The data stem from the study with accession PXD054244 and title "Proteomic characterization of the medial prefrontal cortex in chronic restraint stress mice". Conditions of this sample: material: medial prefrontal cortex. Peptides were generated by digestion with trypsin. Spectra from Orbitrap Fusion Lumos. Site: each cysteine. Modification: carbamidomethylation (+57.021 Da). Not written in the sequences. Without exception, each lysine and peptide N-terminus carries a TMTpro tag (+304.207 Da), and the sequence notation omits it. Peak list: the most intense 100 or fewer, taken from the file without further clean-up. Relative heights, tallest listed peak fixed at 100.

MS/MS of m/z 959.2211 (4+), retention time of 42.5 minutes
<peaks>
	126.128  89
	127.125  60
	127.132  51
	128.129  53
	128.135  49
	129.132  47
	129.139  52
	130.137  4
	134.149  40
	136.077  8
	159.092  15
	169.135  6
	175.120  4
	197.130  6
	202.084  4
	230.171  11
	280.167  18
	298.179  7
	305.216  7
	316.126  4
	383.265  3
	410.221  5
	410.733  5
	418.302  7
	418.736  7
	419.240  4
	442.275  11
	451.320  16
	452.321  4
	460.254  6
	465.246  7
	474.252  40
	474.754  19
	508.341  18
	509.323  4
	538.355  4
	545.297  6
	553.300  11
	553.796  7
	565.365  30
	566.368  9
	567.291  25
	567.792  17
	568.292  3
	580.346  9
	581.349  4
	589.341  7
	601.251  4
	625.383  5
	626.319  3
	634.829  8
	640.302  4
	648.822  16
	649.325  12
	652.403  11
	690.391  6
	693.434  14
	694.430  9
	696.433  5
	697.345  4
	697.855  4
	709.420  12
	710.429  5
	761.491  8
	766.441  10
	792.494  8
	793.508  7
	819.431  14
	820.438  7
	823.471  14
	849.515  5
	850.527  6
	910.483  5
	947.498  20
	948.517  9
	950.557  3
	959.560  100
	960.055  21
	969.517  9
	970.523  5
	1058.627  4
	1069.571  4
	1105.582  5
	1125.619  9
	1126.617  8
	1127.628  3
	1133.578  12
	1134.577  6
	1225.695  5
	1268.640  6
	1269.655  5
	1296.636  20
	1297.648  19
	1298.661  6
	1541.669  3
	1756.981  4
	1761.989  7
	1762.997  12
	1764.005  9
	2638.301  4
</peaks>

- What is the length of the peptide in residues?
  Peptide length = 36 residues.

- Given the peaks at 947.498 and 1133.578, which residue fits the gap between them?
  A difference of 186.080 is observed; it matches tryptophan (W), residue mass 186.079.

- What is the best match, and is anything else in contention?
  HFTEQWYPVTLPTGSGGSGGMGSGGGGGSGGGSGGK (firm)

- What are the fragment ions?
  - 126.128: reporter
- 127.125: reporter
- 127.132: reporter
- 128.129: reporter
- 128.135: reporter
- 129.132: reporter
- 129.139: reporter
- 130.137: reporter
- 134.149: reporter
- 136.077: Y immonium
- 159.092: W immonium
- 169.135: PV-CO internal
- 197.130: PV internal
- 202.084: GSG internal
- 280.167: PVT-H2O internal
- 298.179: PVT internal
- 305.216: intact tag
- 410.221: b4 2+
- 442.275: b1
- 451.320: y1
- 452.321: y1 isotope
- 465.246: b5-H2O 2+
- 474.252: b5 2+
- 474.754: b5 2+ isotope
- 508.341: y2
- 565.365: y3
- 566.368: y3 isotope
- 567.291: b6 2+
- 567.792: b6 2+ isotope
- 568.292: b6 2+ 2nd isotope
- 589.341: b2
- 640.302: b7-NH3 2+
- 648.822: b7 2+
- 649.325: b7 2+ isotope
- 652.403: y4
- 690.391: b3
- 697.345: b8 2+
- 709.420: y5
- 710.429: y5 isotope
- 766.441: y6
- 819.431: b4
- 820.438: b4 isotope
- 823.471: y7
- 910.483: y8
- 947.498: b5
- 1105.582: a6
- 1133.578: b6
- 1134.577: b6 isotope
- 1268.640: a7
- 1296.636: b7
- 1297.648: b7 isotope
- 1298.661: b7 2nd isotope

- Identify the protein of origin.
  Ras/Rap GTPase-activating protein SynGAP (Syngap1, F6SEU4), residues 357 to 392.

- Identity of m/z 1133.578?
  Identity of m/z 1133.578: b6 - the first 6 residues (HFTEQW), charge 1+.